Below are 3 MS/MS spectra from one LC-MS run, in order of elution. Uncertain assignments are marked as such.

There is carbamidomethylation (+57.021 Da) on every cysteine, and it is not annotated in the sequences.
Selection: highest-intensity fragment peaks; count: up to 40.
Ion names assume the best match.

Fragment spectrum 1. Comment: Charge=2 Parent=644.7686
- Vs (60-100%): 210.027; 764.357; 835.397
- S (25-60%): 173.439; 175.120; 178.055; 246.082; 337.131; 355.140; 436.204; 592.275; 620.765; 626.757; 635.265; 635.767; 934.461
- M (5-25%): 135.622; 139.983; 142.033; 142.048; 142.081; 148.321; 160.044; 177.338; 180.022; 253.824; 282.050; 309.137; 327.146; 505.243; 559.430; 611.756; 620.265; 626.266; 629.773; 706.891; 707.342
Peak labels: no assignments
Match: not identified

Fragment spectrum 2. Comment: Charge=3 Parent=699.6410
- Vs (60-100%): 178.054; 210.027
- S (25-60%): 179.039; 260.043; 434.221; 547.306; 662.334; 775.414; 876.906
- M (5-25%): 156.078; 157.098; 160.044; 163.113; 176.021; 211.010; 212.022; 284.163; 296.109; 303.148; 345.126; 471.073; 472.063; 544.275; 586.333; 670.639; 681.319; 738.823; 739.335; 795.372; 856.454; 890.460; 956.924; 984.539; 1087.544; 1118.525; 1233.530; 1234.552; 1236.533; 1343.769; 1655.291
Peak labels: no assignments
Match: none found

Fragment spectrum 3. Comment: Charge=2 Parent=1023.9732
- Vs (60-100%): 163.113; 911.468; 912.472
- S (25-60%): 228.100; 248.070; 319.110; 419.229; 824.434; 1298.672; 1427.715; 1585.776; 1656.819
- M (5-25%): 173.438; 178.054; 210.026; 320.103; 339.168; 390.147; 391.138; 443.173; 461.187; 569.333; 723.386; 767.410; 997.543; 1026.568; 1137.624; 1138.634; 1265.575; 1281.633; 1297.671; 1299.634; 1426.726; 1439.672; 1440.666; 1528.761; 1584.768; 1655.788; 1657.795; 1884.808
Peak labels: no assignments
Match: unassigned

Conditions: The sample material stems from Homo sapiens. Sample details: strain: Huh7.5; material: hepatoma cells; treatment: transfected with eYFP-ATZ; extract: GFP-Trap pull-down of eYFP-ATZ. Peptides were generated by digestion with trypsin. MS2 fragmentation method: HCD.